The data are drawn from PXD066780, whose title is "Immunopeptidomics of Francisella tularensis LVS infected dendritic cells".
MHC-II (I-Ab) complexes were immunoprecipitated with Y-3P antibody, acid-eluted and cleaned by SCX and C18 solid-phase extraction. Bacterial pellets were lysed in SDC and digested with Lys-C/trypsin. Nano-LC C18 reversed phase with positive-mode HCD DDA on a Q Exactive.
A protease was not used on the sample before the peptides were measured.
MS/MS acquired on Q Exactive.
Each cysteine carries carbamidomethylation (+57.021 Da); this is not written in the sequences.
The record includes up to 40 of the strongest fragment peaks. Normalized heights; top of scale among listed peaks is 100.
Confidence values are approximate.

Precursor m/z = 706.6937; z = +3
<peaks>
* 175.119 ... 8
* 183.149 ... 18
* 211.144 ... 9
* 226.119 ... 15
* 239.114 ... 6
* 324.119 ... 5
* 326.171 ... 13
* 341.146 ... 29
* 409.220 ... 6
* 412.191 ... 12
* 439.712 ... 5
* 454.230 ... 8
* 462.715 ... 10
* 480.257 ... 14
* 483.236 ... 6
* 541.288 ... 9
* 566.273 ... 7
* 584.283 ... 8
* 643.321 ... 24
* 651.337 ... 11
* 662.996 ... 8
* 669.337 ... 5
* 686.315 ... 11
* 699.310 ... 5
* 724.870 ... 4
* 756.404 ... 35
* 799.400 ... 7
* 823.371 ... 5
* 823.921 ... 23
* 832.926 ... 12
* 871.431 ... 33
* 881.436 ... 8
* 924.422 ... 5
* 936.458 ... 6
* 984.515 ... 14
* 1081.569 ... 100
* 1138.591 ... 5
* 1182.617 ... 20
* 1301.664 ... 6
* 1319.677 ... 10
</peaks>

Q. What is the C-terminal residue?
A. Arginine [R].

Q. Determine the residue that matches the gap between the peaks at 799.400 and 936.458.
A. A difference of 137.058 is observed; it matches histidine (H), residue mass 137.059.

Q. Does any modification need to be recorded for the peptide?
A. No, none to report.

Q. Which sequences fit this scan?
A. LPQDPTFHTPLDLYAYAR
Certainty: 0.99
Other candidates: none found

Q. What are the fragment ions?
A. 1081.569 y9, 756.404 y6, 871.431 y7, 341.146 int. PQD, 643.321 y5, 823.921 y14-H2O++, 1182.617 y10, 183.149 a2, 226.119 int. PQ, 984.515 y8, 480.257 y4, 326.171 int. PLD, 832.926 y14++, 651.337 y11-H2O++, 686.315 int. PQDPTF, 1319.677 y11, 541.288 y9++, 211.144 b2, 454.230 b4, 175.119 y1, 881.436 y15-H2O++, 584.283 int. PTFHT, 799.400 b7, 239.114 int. HT, 409.220 y3, 483.236 int. PTFH, 936.458 b8, 1301.664 y11-H2O, 724.870 y12-H2O++

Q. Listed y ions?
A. y1, y3, y4, y5, y6, y7, y8, y9, y10, y11 and y14.

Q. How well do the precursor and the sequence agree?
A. Referenced to the computed m/z of 706.6933, the error is +0.5 ppm.

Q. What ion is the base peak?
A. The peak at m/z 1081.569 belongs to y9, i.e. the last 9 residues (PLDLYAYAR), charge 1+.